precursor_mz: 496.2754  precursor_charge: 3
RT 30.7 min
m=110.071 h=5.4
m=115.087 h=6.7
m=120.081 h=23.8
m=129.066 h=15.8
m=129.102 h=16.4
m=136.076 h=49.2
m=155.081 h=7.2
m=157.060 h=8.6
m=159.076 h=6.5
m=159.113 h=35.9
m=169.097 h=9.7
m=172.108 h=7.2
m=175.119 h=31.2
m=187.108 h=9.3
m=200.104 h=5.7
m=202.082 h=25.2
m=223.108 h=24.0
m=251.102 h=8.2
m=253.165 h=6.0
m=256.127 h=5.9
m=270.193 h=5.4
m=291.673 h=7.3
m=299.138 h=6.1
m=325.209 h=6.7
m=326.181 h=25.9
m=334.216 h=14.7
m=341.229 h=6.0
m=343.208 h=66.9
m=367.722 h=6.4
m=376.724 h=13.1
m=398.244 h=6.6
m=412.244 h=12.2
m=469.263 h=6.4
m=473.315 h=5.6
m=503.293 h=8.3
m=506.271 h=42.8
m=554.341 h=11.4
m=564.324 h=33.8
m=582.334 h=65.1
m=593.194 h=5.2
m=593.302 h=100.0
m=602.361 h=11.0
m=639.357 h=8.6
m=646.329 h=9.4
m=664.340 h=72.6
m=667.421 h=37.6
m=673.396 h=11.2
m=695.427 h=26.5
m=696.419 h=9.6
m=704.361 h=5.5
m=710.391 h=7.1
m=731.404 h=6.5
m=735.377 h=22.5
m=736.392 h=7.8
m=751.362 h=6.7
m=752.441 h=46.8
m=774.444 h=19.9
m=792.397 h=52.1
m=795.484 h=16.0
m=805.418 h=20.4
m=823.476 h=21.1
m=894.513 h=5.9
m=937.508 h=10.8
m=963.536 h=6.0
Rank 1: LRAPGSIGAASYPAR
Assignment confidence: 99%
Alternatives: none
Modifications: none | Formula: C65H107N21O19 | Monoisotopic mass: 1485.8052 Da | Mass error: -0.6 ppm | Cleavages seen: 10 of 14 | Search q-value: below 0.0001 | Observed mass: 1485.804 Da
Fragment assignments:
593.302: y5
664.340: y6
343.208: y3
582.334: b6
792.397: y8
136.076: Y immonium
752.441: b8
506.271: y4
564.324: b6-H2O
175.119: y1
326.181: y3-NH3
223.108: internal SY-CO
735.377: y7
823.476: b9
795.484: a9
129.066: internal GA
376.724: b8++
412.244: b9++
554.341: a6
169.097: internal AP
646.329: y6-H2O
251.102: internal SY
291.673: b6++
172.108: y3++
155.081: internal PG
159.076: internal AS
367.722: b8-H2O++
963.536: b11-H2O
253.165: b2-NH3
341.229: b3
894.513: b10
200.104: internal GAA
270.193: b2
Likely also present: SNVSYYTAEGLKR, charge 3, m/z 496.59; its peaks: b2 202.082, y5 602.361, y6 673.396, y7 774.444, y8 937.508

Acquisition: Species of origin: Maribacter sp. MAR_2009_72. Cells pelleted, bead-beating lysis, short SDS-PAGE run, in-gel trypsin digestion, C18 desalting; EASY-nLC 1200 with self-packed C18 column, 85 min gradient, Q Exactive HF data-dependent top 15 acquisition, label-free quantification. Enzymatic digestion was performed using trypsin. Precursors were fragmented using HCD; instrument: Q Exactive HF.